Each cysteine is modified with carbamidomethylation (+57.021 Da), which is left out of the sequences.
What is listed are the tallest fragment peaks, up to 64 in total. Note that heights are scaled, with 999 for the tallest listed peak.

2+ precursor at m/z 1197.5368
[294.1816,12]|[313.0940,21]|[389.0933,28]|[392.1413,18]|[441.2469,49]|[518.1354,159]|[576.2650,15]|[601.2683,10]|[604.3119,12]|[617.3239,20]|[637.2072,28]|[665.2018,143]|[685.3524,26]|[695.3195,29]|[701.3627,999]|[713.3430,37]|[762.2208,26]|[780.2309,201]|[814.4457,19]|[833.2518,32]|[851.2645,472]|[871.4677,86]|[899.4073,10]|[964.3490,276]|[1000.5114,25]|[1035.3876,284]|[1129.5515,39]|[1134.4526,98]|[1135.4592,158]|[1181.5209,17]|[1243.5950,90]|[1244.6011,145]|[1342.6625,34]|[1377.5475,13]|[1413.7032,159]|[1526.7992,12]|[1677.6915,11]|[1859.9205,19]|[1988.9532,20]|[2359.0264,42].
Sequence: CGGMEFDAIAVNEEGIPYFFK
Probability: 0.99
Precursor error: -4.9 ppm
Intensity explained: 41%
Backbone bonds with an ion: 13 of 20
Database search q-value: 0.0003
Stretches of unproven order: C1-M4, F6-I9, F20-K21
Matched peaks:
294.18 y2
441.25 y3
604.31 y4
701.36 y5
814.45 y6
871.47 y7
1000.51 y8
1129.55 y9
1243.60 y10
1342.66 y11
1413.70 y12
1859.92 y16
1988.95 y17
1377.55 b13-17
392.14 int. EFD

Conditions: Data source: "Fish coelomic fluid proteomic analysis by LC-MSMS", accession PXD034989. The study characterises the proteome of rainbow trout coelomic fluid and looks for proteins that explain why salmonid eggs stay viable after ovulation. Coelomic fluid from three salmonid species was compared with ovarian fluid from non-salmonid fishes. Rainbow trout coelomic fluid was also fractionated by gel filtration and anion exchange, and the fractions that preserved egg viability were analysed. Protein cleavage by trypsin. Instrument for these spectra: timsTOF Pro.